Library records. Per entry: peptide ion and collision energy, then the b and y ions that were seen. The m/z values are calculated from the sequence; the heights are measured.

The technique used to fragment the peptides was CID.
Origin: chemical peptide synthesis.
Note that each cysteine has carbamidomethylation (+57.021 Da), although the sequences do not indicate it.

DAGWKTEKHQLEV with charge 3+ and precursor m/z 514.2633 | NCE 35
187.07	9	b2
244.09	3	b3
247.13	2	y2
279.64	1	b5++
313.17	1	y5++
330.16	1	b6++
360.21	2	y3
377.22	10	y6++
394.68	1	b7++
430.17	3	b4
441.74	7	y7++
488.27	5	y4
492.26	6	y8++
556.31	7	y9++
558.27	1	b5
591.29	14	b10++
625.33	4	y5
647.83	28	b11++
649.35	9	y10++
659.31	3	b6
677.86	61	y11++
712.35	68	b12++
713.38	100	y12++
753.43	2	y6
788.36	5	b7
882.47	1	y7
916.45	1	b8
983.52	1	y8
1053.51	1	b9
1111.61	1	y9
1181.57	1	b10
1294.65	1	b11
1297.69	1	y10

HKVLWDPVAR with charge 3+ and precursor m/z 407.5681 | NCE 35
173.12	1	y3++
175.12	2	y1
183.12	1	b3++
221.64	35	y4++
239.66	1	b4++
246.16	8	y2
266.16	1	b2
279.16	7	y5++
332.70	18	b5++
345.22	12	y3
365.23	2	b3
372.20	3	y6++
390.21	92	b6++
428.74	1	y7++
438.74	2	b7++
442.28	100	y4
478.27	4	y8++
478.31	4	b4
488.27	3	b8++
523.79	1	b9++
542.32	3	y9++
557.30	14	y5
664.39	4	b5
743.38	1	y6
779.42	11	b6
856.47	1	y7
876.47	1	b7
955.54	1	y8
975.54	1	b8

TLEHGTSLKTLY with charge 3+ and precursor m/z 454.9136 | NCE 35
182.08	20	y1
215.14	23	b2
241.12	1	b4++
269.63	1	b5++
295.17	2	y2
319.20	2	y5++
320.16	4	b6++
344.18	1	b3
362.72	6	y6++
363.67	1	b7++
396.21	1	y3
413.24	1	y7++
420.22	1	b8++
481.24	2	b4
484.26	8	b9++
510.28	3	y9++
524.31	16	y4
534.79	6	b10++
538.26	1	b5
574.80	100	y10++
591.33	35	b11++
631.34	15	y11++
637.39	6	y5
639.31	3	b6
724.42	10	y6
726.34	4	b7
825.47	1	y7
839.43	4	b8
882.49	3	y8
967.52	2	b9
1068.57	1	b10

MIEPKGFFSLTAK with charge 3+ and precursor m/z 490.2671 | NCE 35
147.11	1	y1
160.10	1	y3++
216.64	1	y4++
218.15	4	y2
245.13	19	b2
260.16	1	y5++
300.16	1	b5++
319.20	1	y3
333.69	2	y6++
374.17	5	b3
402.21	1	b7++
407.23	1	y7++
432.28	2	y4
471.23	1	b4
475.74	7	b8++
499.79	6	y9++
519.26	6	b9++
519.31	6	y5
548.31	35	y10++
599.32	1	b5
612.83	54	y11++
626.33	1	b11++
656.34	1	b6
666.38	4	y6
669.38	100	y12++
803.41	1	b7
813.45	1	y7
870.47	3	y8
950.48	1	b8
998.57	1	y9
1037.51	1	b9
1095.62	1	y10

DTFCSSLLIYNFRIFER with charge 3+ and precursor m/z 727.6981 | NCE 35
217.08	2	b2
226.12	1	y3++
304.16	1	y2
364.15	2	b3
434.25	1	y6++
451.23	1	y3
491.27	5	y7++
524.18	5	b4
564.31	2	y4
572.80	20	y8++
611.21	3	b5
629.34	19	y9++
685.88	23	y10++
698.24	5	b6
720.42	1	y5
742.42	15	y11++
785.94	28	y12++
809.39	1	b13++
811.33	4	b7
829.46	90	y13++
865.93	1	b14++
867.48	1	y6
909.47	100	y14++
924.41	3	b8
939.47	1	b15++
981.53	1	y7
983.01	78	y15++
1003.99	2	b16++
1033.53	1	y16++
1037.50	3	b9
1144.59	1	y8
1200.56	1	b10
1257.67	1	y9
1314.60	1	b11

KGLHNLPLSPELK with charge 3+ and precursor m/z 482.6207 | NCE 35
147.11	1	y1
186.12	1	b2
195.12	1	y3++
218.64	1	b4++
243.65	1	y4++
260.20	15	y2
275.66	13	b5++
287.17	2	y5++
299.21	1	b3
332.20	73	b6++
380.73	6	b7++
389.24	1	y3
392.23	100	y7++
436.27	6	b4
437.27	11	b8++
448.78	4	y8++
486.29	1	y4
505.80	1	y9++
529.31	1	b10++
550.31	9	b5
573.32	13	y5
574.33	5	y10++
593.83	22	b11++
630.87	1	y11++
650.37	5	b12++
659.38	12	y12++
663.39	45	b6
686.41	9	y6
760.45	1	b7
783.46	69	y7
873.53	1	b8
896.55	1	y8
960.56	1	b9
1010.59	1	y9

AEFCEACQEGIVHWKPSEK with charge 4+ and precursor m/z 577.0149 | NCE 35
201.09	4	b2
230.62	1	y4++
276.16	1	y2
304.50	1	y7+++
348.16	2	b3
363.19	2	y3
375.21	1	y9+++
387.71	1	y6++
394.22	1	y10+++
437.23	1	y11+++
456.24	1	y7++
460.24	1	y4
479.92	4	y12+++
505.77	3	y8++
508.19	4	b4
533.26	8	y13+++
556.94	8	y14+++
562.32	5	y9++
588.34	2	y5
590.83	25	y10++
599.96	4	y15+++
615.94	1	b15+++
637.23	6	b5
648.29	2	b16+++
653.30	10	y16+++
655.35	20	y11++
677.30	1	b17+++
702.32	100	y17+++
708.27	7	b6
719.38	18	y12++
720.32	4	b18+++
745.34	2	y18+++
766.32	1	b13++
774.41	1	y6
799.39	7	y13++
834.91	2	y14++
868.30	2	b7
899.43	2	y15++
911.47	1	y7
971.93	1	b16++
979.45	1	y16++
996.35	1	b8
1123.63	1	y9
1125.40	1	b9
1182.42	1	b10
1295.50	1	b11

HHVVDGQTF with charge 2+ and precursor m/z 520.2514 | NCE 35
166.09	8	y1
237.13	2	b4++
267.13	20	y2
275.13	3	b2
323.16	1	b6++
374.19	3	b3
387.19	6	b7++
395.19	1	y3
437.71	100	b8++
452.21	2	y4
473.26	12	b4
567.24	7	y5
588.29	7	b5
645.31	2	b6
666.31	2	y6
765.38	1	y7
773.37	27	b7
874.42	11	b8
902.44	1	y8

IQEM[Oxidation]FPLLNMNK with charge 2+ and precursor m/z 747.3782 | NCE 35
242.15	14	b2
261.16	6	y2
371.19	8	b3
392.20	12	y3
415.23	2	y7++
506.24	59	y4
518.23	12	b4
562.29	2	y9++
619.32	33	y5
626.81	14	y10++
665.30	38	b5
690.84	26	y11++
732.41	8	y6
762.35	2	b6
829.46	99	y7
875.43	19	b7
976.53	43	y8
988.52	47	b8
1102.56	12	b9
1123.56	24	y9
1233.60	9	b10
1252.61	100	y10
1347.64	9	b11
1380.67	1	y11

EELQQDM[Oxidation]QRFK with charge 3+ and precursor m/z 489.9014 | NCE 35
147.11	1	y1
225.64	2	y3++
259.09	1	b2
289.67	3	y4++
294.18	2	y2
363.19	8	y5++
372.18	1	b3
420.71	60	y6++
484.73	33	y7++
500.24	1	b4
548.76	100	y8++
587.76	10	b9++
605.31	55	y9++
628.29	1	b5
661.30	1	b10++
669.83	1	y10++
725.38	3	y5
743.32	1	b6
840.40	1	y6

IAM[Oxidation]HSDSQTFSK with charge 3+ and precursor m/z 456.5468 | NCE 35
147.11	1	y1
185.13	6	b2
191.11	1	y3++
234.14	2	y2
235.12	1	b4++
241.63	1	y4++
278.63	1	b5++
305.66	2	y5++
332.16	1	b3
336.14	17	b6++
349.18	1	y6++
379.66	3	b7++
381.21	4	y3
406.69	1	y7++
443.69	9	b8++
450.21	31	y8++
469.22	2	b4
482.26	10	y4
494.21	1	b9++
518.74	5	y9++
556.25	1	b5
592.26	58	y10++
610.32	15	y5
611.26	3	b11++
627.77	100	y11++
671.28	2	b6
697.35	13	y6
758.31	1	b7
812.38	2	y7
886.37	1	b8
899.41	2	y8
987.42	1	b9
1036.47	1	y9
1134.49	1	b10